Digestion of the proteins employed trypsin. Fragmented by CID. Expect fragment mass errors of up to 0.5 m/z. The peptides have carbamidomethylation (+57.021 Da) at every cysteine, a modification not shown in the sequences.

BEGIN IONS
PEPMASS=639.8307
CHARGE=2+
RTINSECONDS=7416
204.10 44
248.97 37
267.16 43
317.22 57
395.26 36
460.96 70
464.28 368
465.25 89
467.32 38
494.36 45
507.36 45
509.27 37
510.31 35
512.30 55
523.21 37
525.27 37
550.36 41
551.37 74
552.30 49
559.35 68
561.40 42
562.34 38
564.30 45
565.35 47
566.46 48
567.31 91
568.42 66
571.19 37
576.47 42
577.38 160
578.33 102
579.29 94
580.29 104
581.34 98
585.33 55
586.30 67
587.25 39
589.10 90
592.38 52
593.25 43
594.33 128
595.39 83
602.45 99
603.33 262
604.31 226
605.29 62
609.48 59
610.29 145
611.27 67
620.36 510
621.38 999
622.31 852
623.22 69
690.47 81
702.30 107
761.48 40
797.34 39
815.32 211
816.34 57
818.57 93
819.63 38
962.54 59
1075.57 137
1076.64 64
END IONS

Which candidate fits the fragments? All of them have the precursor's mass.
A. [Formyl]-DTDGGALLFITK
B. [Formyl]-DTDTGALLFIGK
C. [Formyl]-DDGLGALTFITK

B.

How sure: 0.85
Ion assignments: 204.10 -> y2 | 317.22 -> y3 | 464.28 -> y4 | 465.25 -> y4 isotope | 571.19 -> b6-H2O | 577.38 -> y5 | 589.10 -> b6 | 690.47 -> y6 | 702.30 -> b7 | 761.48 -> y7 | 797.34 -> b8-H2O | 815.32 -> b8 | 816.34 -> b8 isotope | 818.57 -> y8 | 819.63 -> y8 isotope | 962.54 -> b9 | 1075.57 -> b10 | 1076.64 -> b10 isotope